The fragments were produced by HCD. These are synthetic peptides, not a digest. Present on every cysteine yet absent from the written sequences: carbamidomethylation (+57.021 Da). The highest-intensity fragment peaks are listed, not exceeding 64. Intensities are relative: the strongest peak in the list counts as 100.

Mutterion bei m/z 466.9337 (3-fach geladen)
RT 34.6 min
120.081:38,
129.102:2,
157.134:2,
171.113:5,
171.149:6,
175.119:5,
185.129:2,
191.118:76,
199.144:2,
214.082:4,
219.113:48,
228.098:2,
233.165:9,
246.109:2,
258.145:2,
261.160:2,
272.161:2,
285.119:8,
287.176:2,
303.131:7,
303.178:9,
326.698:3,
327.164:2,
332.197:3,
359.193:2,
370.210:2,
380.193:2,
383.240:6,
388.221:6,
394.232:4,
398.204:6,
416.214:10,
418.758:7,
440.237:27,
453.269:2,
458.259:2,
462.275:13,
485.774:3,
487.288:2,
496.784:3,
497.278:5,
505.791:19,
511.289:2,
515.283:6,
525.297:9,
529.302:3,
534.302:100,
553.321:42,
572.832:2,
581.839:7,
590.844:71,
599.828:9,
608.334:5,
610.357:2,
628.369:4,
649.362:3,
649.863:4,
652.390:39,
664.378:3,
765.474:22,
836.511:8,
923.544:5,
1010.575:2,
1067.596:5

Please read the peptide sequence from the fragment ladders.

With m/z 466.9337 and charge 3+, the precursor has a neutral mass of 1397.779 Da.

From the C-terminus, the y series, with water plus one proton (19.018) as its origin:
y1 175.119: +156.101 = R
y2 303.178: +128.059 = Q
y3 440.237: +137.059 = H
y4 553.321: +113.084 = L/I
y5 652.390: +99.069 = V
y6 765.474: +113.084 = L/I
y7 836.511: +71.037 = A
y8 923.544: +87.033 = S
y9 1010.575: +87.031 = S
y10 1067.596: +57.021 = G
The last y ion falls 331.19 short of MH+, which corresponds to residues not identified by this step

b series, reading in from the N-terminus, initial value a proton (1.007):
b2 219.113: +218.106 = perhaps A + F (order unknown)
b3 332.197: +113.084 = L/I

The steps fix {218.106}LGSSALVLHQR, where a mass stands for residues that they leave open. L = Leu or Ile.

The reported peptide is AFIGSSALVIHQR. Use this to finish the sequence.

AF accounts for the 218.106 gap (calc. 218.106).
The peptide's calculated mass is 1397.778 Da.

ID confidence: near certain
Annotated peaks:
| m/z | ion |
|---|---|
| 534.302 | y10++ |
| 191.118 | a2 |
| 590.844 | y11++ |
| 219.113 | b2 |
| 553.321 | y4 |
| 652.390 | y5 |
| 120.081 | imm. F |
| 440.237 | y3 |
| 765.474 | y6 |
| 505.791 | y9++ |
| 462.275 | y8++ |
| 303.178 | y2 |
| 525.297 | y10-H2O++ |
| 233.165 | FI-CO internal |
| 836.511 | y7 |
| 303.131 | GSSA internal |
| 581.839 | y11-H2O++ |
| 418.758 | y7++ |
| 383.240 | y6++ |
| 171.113 | IG internal |
| 497.278 | y9-NH3++ |
| 923.544 | y8 |
| 1067.596 | y10 |
| 175.119 | y1 |
| 394.232 | y11+++ |
| 496.784 | y9-H2O++ |
| 332.197 | b3 |
| 664.378 | y12++ |
| 326.698 | y5++ |
| 1010.575 | y9 |
| 272.161 | SAL internal |
| 261.160 | FI internal |
| 453.269 | y8-H2O++ |
| 157.134 | AL-CO internal |
| 228.098 | SSA-H2O internal |
| 258.145 | IGS internal |
| 359.193 | SSAL internal |
| 185.129 | AL internal |
| 246.109 | SSA internal |